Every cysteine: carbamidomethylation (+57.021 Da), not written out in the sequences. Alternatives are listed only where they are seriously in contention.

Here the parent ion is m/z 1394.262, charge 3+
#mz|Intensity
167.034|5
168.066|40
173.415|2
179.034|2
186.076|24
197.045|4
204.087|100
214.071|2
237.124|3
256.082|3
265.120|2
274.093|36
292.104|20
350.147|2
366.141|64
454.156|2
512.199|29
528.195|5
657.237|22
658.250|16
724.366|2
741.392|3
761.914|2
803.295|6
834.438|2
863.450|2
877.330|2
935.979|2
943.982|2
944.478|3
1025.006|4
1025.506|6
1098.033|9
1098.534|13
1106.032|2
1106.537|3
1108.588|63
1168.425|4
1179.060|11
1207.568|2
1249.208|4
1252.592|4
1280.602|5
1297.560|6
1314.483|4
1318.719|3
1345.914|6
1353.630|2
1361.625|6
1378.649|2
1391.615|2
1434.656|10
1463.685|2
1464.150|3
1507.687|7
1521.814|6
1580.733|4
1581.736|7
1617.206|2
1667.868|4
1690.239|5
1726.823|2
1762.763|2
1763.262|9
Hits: none found

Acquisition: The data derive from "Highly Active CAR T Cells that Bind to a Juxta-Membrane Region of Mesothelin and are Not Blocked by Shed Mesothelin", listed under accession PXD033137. Sample species: Homo sapiens. Sample details: extract: anti-MSLN affinity-purified shed MSLN, trypsin digest; fraction: fraction 3. The sample was digested using trypsin. Analysis was carried out on Orbitrap Fusion.